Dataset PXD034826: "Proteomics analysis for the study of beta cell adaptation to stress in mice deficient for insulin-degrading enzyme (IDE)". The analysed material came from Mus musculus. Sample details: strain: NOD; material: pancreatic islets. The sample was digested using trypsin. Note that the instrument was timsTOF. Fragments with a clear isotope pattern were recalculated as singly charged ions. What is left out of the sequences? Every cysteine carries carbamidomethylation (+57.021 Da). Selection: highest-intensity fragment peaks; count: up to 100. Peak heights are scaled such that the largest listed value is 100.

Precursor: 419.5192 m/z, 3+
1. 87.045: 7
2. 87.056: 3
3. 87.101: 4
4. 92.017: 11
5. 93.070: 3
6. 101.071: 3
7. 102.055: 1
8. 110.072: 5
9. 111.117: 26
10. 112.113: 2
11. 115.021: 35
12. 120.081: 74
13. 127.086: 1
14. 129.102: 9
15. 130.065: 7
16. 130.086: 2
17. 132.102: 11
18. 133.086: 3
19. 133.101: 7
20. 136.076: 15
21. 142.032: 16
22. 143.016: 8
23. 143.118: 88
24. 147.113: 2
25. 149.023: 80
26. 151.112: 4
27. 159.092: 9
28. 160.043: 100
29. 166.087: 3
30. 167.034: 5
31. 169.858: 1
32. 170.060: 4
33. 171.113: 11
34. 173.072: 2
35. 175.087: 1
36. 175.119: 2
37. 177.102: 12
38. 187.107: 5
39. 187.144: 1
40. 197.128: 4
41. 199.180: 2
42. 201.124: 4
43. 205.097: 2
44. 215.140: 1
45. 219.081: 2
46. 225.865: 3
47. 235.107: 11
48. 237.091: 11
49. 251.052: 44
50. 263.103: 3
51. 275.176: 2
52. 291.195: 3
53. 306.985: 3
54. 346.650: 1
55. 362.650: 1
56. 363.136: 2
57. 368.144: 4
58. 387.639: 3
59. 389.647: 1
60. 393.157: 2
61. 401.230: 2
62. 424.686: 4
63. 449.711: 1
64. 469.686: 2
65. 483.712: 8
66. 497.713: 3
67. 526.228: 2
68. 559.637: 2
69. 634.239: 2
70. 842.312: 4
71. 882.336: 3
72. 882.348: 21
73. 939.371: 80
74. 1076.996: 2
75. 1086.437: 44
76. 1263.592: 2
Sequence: AVGYSCM[Oxidation]PNNK
Match confidence: likely
Precursor neutral mass: 1255.536 Da
Assigned peaks: 147.11 (y1); 1086.44 (y9); 171.11 (b2); 882.35 (b8); 129.10 (y1-18); 130.09 (y1-17); 143.12 (a2); 87.06 (imm(N)); 136.08 (imm(Y))